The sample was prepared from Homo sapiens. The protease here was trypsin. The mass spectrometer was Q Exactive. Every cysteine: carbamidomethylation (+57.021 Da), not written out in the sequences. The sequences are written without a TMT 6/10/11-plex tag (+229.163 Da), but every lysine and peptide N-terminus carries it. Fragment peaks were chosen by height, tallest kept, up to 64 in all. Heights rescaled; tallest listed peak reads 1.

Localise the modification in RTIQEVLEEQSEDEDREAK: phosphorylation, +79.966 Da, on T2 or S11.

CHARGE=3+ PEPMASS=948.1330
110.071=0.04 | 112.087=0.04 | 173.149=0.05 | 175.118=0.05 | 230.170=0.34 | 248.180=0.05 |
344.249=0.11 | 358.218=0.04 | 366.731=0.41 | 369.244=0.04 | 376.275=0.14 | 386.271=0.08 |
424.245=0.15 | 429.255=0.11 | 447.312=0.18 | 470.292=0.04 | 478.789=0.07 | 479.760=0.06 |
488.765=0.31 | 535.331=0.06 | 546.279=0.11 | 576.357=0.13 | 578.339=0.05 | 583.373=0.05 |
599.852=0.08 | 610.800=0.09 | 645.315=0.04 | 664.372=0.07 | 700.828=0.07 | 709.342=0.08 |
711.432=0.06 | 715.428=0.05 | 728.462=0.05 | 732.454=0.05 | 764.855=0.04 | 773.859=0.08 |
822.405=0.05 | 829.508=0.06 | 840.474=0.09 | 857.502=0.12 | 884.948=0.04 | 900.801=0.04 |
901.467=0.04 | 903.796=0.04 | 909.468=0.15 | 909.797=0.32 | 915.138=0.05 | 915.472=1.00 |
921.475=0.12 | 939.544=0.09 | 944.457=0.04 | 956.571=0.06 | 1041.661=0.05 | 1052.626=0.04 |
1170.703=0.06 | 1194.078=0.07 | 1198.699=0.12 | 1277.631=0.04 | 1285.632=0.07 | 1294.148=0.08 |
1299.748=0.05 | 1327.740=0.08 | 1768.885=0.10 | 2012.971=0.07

Agreement with b5++ at 429.255, b5 at 857.502 and b8 at 1198.699 is found for S11 but not for T2. The modification is placed on S11, which gives RTIQEVLEEQS(ph)EDEDREAK.

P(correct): 0.99
Peak annotations:
915.472 precursor-H3PO4+++
366.731 y4++
230.170 tag ion
488.765 y6++
447.312 y2
424.245 y5++
376.275 y1
576.357 y3
1198.699 b8
857.502 b5
429.255 b5++
546.279 y7++
1768.885 b13-H3PO4
610.800 y8++
840.474 b5-NH3
939.544 b6-NH3
599.852 b8++
709.342 y10-H3PO4++
773.859 y11-H3PO4++
1327.740 b9
386.271 b1
2012.971 b15-H3PO4
478.789 b6++
664.372 b9++
535.331 b7++
711.432 b4-NH3
479.760 y6-H2O++
1170.703 a8
829.508 a5
956.571 b6
732.454 y4
1299.748 a9
728.462 b4
583.373 b3-NH3
715.428 y4-NH3
645.315 y9-H3PO4++
1052.626 b7-NH3
470.292 b2-NH3
944.457 y14-H3PO4++
112.087 Imm-R-NH3
884.948 b13-H3PO4++
358.218 y4-NH3++